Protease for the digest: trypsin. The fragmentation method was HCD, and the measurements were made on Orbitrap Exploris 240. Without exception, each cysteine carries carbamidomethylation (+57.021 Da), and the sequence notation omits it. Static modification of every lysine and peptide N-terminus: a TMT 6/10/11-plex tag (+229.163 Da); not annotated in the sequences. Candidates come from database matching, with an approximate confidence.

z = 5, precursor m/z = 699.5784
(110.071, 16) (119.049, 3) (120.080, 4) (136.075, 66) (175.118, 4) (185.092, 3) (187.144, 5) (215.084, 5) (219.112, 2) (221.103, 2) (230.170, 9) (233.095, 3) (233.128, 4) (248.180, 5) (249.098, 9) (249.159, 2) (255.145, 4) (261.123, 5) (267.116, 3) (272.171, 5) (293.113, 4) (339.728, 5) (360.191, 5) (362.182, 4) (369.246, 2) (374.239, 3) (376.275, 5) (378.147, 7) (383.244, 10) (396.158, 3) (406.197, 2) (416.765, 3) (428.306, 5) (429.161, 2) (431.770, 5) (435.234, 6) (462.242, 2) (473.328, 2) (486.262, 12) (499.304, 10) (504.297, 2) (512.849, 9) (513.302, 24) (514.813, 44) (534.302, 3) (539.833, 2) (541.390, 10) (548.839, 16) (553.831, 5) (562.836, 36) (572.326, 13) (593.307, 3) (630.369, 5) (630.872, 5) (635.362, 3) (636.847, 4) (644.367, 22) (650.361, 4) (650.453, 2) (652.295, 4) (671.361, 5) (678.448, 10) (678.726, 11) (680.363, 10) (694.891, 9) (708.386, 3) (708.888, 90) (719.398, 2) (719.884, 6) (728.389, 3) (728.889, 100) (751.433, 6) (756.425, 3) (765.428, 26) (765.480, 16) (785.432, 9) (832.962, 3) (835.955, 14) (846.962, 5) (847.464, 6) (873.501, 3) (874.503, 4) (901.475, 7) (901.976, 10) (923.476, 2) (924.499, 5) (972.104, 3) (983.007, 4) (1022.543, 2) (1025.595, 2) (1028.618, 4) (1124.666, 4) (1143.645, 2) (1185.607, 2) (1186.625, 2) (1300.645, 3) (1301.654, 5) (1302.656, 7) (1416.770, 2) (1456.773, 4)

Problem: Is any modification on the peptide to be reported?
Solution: Yes. Mods: deamidation on N19.

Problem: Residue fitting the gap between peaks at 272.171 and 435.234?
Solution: The match is tyrosine (Y): gap 163.063, residue mass 163.063.

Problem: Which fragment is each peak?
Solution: 728.889 y(10) 2+, 708.888 b(10) 2+, 136.075 Imm-Y, 514.813 y(6) 2+, 562.836 b(8) 2+, 765.428 b(11) 2+, 513.302 b(7) 2+, 644.367 b(9) 2+, 765.480 b(5), 110.071 Imm-H, 835.955 y(12) 2+, 572.326 y(7) 2+, 486.262 y(10) 3+, 678.448 b(4), 680.363 y(9) 2+, 541.390 b(3), 383.244 b(5) 2+, 901.976 y(13) 2+ isotope, 230.170 whole tag, 785.432 y(11) 2+, 901.475 y(13) 2+, 378.147 internal YMT-H2O, 847.464 b(12) 2+ isotope, 719.884 y(10)-H2O 2+, 435.234 y(3), 261.123 internal PY, 215.084 internal MT-H2O, 339.728 b(4) 2+, 846.962 b(12) 2+, 272.171 y(2), 360.191 internal PYV, 553.831 b(8)-H2O 2+, 431.770 b(6) 2+, 428.306 b(2), 671.361 y(5), 636.847 y(8) 2+, 1456.773 y(10), 175.118 y(1), 1028.618 y(6), 983.007 y(14) 2+, 233.128 internal PY-CO, 293.113 internal YE, 652.295 internal PYVYE, 1124.666 b(8), 255.145 y(2)-NH3, 756.425 b(11)-H2O 2+, 635.362 b(9)-H2O 2+, 534.302 y(4), 396.158 internal YMT, 374.239 b(5)-H2O 2+, 185.092 internal SP, 233.095 internal MT, 1185.607 y(17) 2+, 504.297 b(7)-H2O 2+, 406.197 internal YEI, 1143.645 y(7), 1416.770 b(10), 650.453 a(4), 429.161 internal PSEN(deam), 923.476 internal PSEN(deam)KH, 1025.595 b(7)

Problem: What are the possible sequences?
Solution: VVIHSPYVYEIYMTLPSEN(deam)KHVYPR
ID confidence: 0.99

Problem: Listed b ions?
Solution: b2, b3, b4, b5, b6, b7, b8, b9, b10, b11 and b12.

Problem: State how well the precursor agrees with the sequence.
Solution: Taking 699.5777 as the calculated m/z, the error equals +1.0 ppm.

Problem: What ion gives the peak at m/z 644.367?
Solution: For m/z 644.367, the assignment is b(9) 2+: the first 9 residues (VVIHSPYVY), charge 2+.

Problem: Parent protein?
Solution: Acyl-coenzyme A diphosphatase NUDT19 (Nudt19, P11930), residues 321 to 345.